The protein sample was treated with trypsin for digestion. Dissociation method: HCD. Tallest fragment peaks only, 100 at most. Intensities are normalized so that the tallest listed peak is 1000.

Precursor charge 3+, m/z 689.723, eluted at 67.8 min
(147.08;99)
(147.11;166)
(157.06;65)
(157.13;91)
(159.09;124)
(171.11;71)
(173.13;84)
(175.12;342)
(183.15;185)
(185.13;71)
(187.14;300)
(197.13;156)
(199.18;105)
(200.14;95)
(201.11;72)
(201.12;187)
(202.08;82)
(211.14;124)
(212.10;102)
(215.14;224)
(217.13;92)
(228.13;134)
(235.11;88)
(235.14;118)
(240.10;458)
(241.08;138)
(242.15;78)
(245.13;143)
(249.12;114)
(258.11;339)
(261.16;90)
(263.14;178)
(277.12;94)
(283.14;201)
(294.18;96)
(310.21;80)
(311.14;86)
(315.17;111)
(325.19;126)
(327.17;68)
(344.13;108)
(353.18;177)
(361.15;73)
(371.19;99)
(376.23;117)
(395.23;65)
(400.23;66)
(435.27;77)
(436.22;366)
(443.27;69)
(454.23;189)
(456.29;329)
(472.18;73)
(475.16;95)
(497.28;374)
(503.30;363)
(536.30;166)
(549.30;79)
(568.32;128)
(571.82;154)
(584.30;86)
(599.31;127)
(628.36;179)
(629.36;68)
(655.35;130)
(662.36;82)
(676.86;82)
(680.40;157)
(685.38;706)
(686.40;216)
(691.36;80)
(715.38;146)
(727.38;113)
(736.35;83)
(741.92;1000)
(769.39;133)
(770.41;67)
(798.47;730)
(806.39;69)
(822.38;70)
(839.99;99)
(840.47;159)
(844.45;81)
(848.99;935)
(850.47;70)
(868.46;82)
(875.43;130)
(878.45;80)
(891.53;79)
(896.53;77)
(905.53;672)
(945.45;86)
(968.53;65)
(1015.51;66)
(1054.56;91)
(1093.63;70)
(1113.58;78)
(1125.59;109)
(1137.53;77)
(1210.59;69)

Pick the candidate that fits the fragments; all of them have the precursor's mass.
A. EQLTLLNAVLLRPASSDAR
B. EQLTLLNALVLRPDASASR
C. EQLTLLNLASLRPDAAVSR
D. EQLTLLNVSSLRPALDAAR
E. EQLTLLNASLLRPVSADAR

(C)
Tally of matched b and y ions: 9 for A, 10 for B, 13 for C, 9 for D and 10 for E.

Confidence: confident, 99%
Fragment ions: {"LA-CO internal": 157.13, "AV internal": 171.11, "SL-CO internal": 173.13, "y1+": 175.12, "LA internal": 185.13, "LT-CO internal": 187.14, "LT-H2O internal": 197.13, "LN-CO internal": 200.14, "SL internal": 201.12, "LT internal": 215.14, "LN internal": 228.13, "b2-H2O+": 240.10, "b2-NH3+": 241.08, "QL internal": 242.15, "y2-NH3+": 245.13, "b2+": 258.11, "b3-H2O+": 353.18, "b3+": 371.19, "b4-H2O+": 454.23, "y5+": 503.30, "y10++": 536.30, "y11++": 571.82, "y12++": 628.36, "y13-NH3++": 676.86, "b6-H2O+": 680.40, "y13++": 685.38, "y7+": 715.38, "y14++": 741.92, "y15++": 798.47, "y16-H2O++": 839.99, "y16-NH3++": 840.47, "y16++": 848.99, "y17-H2O++": 896.53, "y17++": 905.53, "y10-NH3+": 1054.56, "y11-NH3+": 1125.59}